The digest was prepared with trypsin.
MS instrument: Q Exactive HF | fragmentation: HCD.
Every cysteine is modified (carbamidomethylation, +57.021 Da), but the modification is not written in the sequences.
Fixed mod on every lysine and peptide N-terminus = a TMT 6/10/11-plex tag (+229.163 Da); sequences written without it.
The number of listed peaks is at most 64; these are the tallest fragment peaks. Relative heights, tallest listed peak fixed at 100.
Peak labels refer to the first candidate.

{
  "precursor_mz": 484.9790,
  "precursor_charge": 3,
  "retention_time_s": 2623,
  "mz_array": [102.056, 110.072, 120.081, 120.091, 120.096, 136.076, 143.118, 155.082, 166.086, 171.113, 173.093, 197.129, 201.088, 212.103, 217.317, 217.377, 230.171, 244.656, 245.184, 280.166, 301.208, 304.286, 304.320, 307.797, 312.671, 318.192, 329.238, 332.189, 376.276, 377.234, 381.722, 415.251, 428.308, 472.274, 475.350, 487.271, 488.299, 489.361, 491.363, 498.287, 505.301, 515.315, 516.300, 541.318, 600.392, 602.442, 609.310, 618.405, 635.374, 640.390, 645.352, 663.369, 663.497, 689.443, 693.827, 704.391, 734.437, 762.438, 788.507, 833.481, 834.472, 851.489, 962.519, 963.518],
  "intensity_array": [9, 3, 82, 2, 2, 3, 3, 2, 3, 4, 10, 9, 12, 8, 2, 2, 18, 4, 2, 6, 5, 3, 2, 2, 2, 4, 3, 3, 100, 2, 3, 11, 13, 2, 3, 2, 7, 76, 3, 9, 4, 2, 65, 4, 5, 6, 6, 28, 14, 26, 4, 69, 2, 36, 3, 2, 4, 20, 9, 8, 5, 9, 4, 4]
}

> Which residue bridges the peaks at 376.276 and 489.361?
Taking the difference yields 113.085, in agreement with leucine or isoleucine (L/I), residue mass 113.084.

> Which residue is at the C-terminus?
The residue is lysine (K).

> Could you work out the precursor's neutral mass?
1451.915 Da. Working: subtract the proton mass 1.00728 from the m/z, then multiply by 3.

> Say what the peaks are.
y1 (376.276); y2 (489.361); y2 2+ (245.184); y3 (602.442); b1 (329.238); b2 (428.308); b4 (640.390); b6 (851.489); b6-H2O (833.481); intact tag (230.171)

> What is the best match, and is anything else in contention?
  VVPDPNIIK (prob. 0.98)

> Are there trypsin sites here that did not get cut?
No site was missed.

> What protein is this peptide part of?
RNA helicase (Ddx19b, A0A8I6GAE6), residues 301 to 309 (not unique: other genes encoding it, 4).

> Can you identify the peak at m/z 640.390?
The m/z 640.390 peak is b4, meaning the first 4 residues (VVPD), charge 1+.

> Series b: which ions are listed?
b1, b2, b4 and b6.